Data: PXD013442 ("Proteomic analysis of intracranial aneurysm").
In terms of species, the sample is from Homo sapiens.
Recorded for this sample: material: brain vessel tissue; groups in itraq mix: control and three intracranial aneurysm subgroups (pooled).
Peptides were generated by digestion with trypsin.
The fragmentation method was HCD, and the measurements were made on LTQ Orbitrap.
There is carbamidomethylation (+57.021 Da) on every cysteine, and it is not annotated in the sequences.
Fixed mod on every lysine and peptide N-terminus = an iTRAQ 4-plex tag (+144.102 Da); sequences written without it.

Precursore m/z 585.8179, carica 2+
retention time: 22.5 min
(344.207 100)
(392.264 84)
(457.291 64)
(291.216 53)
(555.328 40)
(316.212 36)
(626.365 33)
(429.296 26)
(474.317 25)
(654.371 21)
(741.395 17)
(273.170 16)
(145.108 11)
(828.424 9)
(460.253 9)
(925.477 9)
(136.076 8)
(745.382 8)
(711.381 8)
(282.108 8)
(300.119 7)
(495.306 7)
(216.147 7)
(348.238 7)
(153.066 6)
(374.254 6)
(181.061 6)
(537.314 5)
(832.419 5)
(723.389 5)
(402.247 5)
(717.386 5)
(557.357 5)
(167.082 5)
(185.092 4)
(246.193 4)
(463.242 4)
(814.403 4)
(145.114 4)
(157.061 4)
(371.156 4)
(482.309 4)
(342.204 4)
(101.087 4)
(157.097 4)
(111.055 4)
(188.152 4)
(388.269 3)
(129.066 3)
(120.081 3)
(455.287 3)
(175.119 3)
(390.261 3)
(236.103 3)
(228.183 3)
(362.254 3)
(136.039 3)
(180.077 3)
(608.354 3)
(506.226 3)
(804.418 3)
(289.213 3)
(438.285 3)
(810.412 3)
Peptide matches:
- ISDSEGFK (confidence 90%)
Modifications: only the fixed ones
Molecular formula: C46[13C]6H83N11[15N]2O17
Mass error: +3.5 ppm
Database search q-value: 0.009
Protein match: Splicing factor, proline- and glutamine-rich (SFPQ, P23246)
Organism: Homo sapiens
Residues the ladder does not order: I1-D3, S4-E5
Fragment assignments: y1 at 291.22, y2 at 438.29, y3 at 495.31, y5 at 711.38, b3 at 460.25, immonium F at 120.08, whole tag at 145.11